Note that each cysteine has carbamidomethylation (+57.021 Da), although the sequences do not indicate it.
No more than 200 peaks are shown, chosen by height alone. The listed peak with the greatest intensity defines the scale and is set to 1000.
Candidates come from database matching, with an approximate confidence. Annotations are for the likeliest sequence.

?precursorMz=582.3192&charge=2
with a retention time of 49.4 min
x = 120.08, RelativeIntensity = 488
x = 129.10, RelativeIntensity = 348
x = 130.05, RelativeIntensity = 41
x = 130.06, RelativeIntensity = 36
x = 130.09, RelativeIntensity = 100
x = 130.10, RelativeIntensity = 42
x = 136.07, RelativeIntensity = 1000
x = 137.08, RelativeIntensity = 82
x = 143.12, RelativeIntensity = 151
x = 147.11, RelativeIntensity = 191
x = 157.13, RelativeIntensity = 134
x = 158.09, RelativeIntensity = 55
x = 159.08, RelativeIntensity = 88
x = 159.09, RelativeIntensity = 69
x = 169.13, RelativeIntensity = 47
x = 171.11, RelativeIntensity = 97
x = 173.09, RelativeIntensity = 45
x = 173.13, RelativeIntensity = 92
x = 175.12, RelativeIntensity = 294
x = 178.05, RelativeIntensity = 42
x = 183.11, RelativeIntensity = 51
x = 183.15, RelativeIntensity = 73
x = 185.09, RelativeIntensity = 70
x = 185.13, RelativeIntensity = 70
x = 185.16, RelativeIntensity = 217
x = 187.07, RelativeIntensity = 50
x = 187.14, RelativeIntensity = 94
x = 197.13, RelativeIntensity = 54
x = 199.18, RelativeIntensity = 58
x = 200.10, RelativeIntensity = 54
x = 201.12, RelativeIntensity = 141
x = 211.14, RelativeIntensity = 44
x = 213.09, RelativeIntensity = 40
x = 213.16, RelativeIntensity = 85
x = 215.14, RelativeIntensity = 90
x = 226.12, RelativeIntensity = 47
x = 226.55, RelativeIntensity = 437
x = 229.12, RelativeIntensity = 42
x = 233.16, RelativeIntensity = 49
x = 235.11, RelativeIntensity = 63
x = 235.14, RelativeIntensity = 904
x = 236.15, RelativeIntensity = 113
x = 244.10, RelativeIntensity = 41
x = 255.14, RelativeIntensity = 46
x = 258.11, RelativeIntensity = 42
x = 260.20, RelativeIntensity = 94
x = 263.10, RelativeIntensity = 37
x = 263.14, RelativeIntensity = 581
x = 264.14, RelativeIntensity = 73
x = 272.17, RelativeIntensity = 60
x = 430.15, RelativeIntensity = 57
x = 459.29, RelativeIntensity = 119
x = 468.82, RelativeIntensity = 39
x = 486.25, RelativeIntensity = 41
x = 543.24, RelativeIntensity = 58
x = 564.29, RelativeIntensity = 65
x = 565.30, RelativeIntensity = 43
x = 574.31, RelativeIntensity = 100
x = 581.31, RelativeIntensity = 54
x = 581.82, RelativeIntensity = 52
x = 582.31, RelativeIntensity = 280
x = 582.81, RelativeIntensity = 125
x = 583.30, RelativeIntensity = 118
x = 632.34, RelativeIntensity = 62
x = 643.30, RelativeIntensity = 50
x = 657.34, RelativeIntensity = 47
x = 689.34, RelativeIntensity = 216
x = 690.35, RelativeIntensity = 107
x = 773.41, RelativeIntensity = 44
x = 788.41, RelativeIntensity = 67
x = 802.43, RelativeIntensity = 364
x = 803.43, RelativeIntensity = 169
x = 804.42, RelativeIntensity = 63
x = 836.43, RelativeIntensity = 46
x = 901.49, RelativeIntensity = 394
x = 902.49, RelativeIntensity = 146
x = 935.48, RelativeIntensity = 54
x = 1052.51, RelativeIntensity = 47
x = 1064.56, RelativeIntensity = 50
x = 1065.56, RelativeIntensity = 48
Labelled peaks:
147.11  y1 +K
260.20  y2 +I
459.29  y4 +AQ
574.31  y5 +D
689.34  y6 +D
802.43  y7 +I
901.49  y8 +V
1064.56  y9 +Y
263.14  b2 +VY
129.10  y1-H2O
130.09  y1-NH3
235.14  a2
159.08  int. DA-CO
185.16  int. VI-CO
187.07  int. DA
200.10  int. AQ
201.12  int. ID-CO
213.16  int. VI
229.12  int. ID
430.15  int. DDAQ
136.07  immonium Y
137.08  immonium Y M+1
236.15  a2 M+1
264.14  b2 M+1
690.35  y6 M+1
803.43  y7 M+1
902.49  y8 M+1
1065.56  y9 M+1
Proposed sequence: VYVIDDAQIK
Confidence: secure, 99%
Runners-up: none in contention
Formula: C53H86N12O17 | Theoretical neutral mass: 1162.6234 Da | Precursor error: +0.4 ppm | Explained intensity: 57% | Bond coverage: 8 of 9 | Measured neutral mass: 1162.624 Da | Order not shown by the fragments: A7-Q8

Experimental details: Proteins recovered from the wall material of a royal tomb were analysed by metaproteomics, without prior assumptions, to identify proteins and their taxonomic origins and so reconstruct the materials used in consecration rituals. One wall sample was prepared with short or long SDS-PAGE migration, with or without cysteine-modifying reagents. Experimental condition: material: tomb wall material. Protein cleavage by trypsin. The instrument was Orbitrap Exploris 480.